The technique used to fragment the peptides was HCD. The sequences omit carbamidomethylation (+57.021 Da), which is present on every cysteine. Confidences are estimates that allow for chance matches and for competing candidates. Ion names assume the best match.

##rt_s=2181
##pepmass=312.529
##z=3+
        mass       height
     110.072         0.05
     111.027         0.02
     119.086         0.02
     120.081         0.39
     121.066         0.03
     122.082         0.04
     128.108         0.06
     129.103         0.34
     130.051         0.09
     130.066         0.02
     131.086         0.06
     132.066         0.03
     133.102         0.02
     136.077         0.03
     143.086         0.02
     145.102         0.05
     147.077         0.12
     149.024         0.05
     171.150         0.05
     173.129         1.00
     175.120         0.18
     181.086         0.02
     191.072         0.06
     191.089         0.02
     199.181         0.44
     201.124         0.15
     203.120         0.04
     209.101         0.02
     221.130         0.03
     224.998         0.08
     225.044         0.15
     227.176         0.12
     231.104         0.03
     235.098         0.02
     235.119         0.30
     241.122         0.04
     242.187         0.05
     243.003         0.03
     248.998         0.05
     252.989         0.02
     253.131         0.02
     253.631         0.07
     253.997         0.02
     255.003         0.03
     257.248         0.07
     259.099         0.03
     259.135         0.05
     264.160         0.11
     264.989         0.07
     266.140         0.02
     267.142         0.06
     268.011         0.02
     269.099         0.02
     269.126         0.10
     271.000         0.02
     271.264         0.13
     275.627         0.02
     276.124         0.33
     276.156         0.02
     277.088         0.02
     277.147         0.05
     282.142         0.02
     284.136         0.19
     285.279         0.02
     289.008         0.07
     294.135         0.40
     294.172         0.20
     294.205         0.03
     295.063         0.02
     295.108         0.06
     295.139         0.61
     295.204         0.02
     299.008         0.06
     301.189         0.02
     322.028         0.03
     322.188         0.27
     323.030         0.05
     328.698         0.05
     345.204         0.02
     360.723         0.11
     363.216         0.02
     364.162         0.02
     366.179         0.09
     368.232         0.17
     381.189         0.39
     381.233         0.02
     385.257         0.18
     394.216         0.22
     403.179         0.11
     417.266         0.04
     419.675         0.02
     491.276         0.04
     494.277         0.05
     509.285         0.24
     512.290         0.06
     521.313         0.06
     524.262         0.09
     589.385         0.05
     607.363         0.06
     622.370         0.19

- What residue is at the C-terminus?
  It is glutamine (Q).

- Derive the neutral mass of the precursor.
  934.565 Da = 3 × (m/z − 1.00728).

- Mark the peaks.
  a2 173.129
y3 381.189
y4 509.285
y5 622.370
y2 284.136
y6^2 368.232
b2 201.124
y1 147.077
y1-17 130.051
imm. H 110.072
y4-18 491.276
y3-17 364.162
KPH internal 363.216

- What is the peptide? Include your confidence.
  SLLLKPHQ
Match confidence: near certain, 99%

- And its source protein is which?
  Serine/threonine-protein kinase PLK1 (PLK1, P53350), residues 87 to 94.

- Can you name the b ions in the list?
  b2.